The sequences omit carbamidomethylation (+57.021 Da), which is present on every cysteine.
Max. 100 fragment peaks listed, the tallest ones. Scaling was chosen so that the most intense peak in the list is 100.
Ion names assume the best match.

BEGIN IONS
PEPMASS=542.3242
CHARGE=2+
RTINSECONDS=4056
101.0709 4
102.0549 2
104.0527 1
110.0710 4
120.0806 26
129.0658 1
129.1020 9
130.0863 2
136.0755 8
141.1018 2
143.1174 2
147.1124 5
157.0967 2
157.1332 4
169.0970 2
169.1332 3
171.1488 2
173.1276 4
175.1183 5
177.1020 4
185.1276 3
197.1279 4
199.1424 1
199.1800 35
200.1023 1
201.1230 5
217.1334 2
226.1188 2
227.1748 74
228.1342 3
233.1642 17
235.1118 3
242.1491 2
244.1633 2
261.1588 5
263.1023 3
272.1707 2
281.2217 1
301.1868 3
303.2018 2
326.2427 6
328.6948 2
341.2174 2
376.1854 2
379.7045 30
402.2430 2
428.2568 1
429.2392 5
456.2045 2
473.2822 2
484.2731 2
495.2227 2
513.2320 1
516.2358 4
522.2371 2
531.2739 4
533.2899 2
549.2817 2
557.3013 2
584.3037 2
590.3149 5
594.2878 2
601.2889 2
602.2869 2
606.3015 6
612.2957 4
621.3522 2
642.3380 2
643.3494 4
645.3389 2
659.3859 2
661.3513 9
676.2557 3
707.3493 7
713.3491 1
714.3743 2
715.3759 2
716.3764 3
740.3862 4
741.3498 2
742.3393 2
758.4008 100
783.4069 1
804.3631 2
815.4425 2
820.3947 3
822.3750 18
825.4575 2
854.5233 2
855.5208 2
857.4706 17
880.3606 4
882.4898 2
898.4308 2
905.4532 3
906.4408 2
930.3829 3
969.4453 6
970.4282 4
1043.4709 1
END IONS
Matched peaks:
y1 +K	147.11
y3 +GV	303.20
y5 +TE	533.29
y6 +G	590.31
y7 +A	661.35
y8 +P	758.40
y8++	379.70
y9 +V	857.47
y9++	429.24
b2 +LL	227.17
b3 +V	326.24
y1-H2O	129.10
y1-NH3	130.09
y8-H2O	740.39
a2	199.18
AG-CO internal	101.07
AG internal	129.07
PA-CO internal	141.10
GV internal	157.10
PA internal	169.10
VP-CO internal	169.13
VP internal	197.13
PAG internal	226.12
PAGTE internal	456.20
PAGTEG internal	513.23
Imm-E	102.05
Candidates: {"LLVPAGTEGVK": 0.99}
Molecular formula: C49H86N12O15; Calculated mass: 1082.6336 Da; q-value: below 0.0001; Measured neutral mass: 1082.634 Da
Probable second peptide in the scan: IFDTGGM(ox)LGR (2+, m/z 541.77): y1 175.12, b2 261.16, b3 376.19, y5 549.28, y6 606.30, y7 707.35, y8 822.38, y9 969.45

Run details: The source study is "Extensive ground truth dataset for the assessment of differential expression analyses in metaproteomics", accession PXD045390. The protease here was trypsin. Peptides were fragmented with HCD and the spectra were recorded on Orbitrap Exploris 480.